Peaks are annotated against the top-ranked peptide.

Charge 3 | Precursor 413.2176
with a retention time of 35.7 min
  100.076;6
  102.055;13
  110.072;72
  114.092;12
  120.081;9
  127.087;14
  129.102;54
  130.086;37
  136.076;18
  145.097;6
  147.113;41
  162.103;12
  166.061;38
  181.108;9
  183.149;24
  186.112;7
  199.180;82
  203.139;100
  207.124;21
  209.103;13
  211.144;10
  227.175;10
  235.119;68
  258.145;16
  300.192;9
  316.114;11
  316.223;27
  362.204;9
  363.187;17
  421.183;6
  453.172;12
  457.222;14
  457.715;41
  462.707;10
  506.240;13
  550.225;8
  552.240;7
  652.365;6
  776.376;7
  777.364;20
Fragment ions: a2 (199.180); imm(H) (110.072); y1-H2O (129.102); y1 (147.113); y8++ (457.715); y1-NH3 (130.086); y7 (777.364); y3 (363.187); y2-H2O (258.145); imm(E) (102.055); y9++ (506.240); internal HADE (453.172); internal ADE (316.114); b2 (227.175); internal PHADE (550.225); internal PHAD (421.183)
First choice: LLPHADEVSQ(deam)K
Match confidence: strong
Alternative assignments: none found
Modified residues: deamidation on Q10
Elemental formula: C54H88N14O19
Theoretical neutral mass: 1236.6350 Da
Mass error: -3.3 ppm
Backbone bonds with an ion: 5 of 10
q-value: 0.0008
Neutral mass: 1236.631 Da

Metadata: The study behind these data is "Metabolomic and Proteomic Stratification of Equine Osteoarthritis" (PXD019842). Sample source (organism): Equus caballus. The sample: material: synovial fluid; extract: ProteoMiner depleted. The digest was prepared with trypsin. Which instrument? Q Exactive.